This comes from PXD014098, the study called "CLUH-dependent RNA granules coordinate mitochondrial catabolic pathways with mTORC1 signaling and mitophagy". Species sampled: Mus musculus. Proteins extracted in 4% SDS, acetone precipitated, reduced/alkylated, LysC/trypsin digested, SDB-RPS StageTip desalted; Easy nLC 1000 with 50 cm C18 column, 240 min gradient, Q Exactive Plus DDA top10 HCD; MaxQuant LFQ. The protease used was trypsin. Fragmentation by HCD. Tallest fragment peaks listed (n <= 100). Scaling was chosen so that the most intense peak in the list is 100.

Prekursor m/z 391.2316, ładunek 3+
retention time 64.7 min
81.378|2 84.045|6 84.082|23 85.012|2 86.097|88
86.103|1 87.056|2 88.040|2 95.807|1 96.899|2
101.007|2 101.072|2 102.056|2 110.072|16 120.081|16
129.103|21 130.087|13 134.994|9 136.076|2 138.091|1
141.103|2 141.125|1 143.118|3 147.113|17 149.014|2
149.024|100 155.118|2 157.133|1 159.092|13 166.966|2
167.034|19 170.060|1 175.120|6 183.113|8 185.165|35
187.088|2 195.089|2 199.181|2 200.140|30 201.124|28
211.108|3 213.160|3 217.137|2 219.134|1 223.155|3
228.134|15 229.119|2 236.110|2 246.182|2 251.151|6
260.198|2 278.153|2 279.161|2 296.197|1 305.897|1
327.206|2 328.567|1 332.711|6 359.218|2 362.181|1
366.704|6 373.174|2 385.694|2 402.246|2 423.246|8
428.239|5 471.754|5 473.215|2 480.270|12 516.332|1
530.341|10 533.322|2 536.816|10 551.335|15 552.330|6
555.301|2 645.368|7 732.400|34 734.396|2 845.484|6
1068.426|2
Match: VINLSDNRLK
Match confidence: 0.50
Competing matches: VLNLSDNRLK, probability 0.50
Ions assigned, taking the likeliest candidate:
- 84.082: imm. K-NH3
- 86.097: imm. L/I
- 87.056: imm. N
- 88.040: imm. D
- 129.103: y1-H2O+
- 130.087: y1-NH3+
- 147.113: y1+
- 183.113: internal-LS-H2O
- 185.165: a2+
- 200.140: y3-NH3++
- 201.124: internal-LS
- 213.160: b2+
- 228.134: internal-IN
- 260.198: y2+
- 327.206: b3+
- 366.704: y6++
- 423.246: y7++
- 471.754: y8-NH3++
- 473.215: internal-SDNR
- 480.270: y8++
- 530.341: y4+
- 536.816: y9++
- 645.368: y5+
- 732.400: y6+
- 845.484: y7+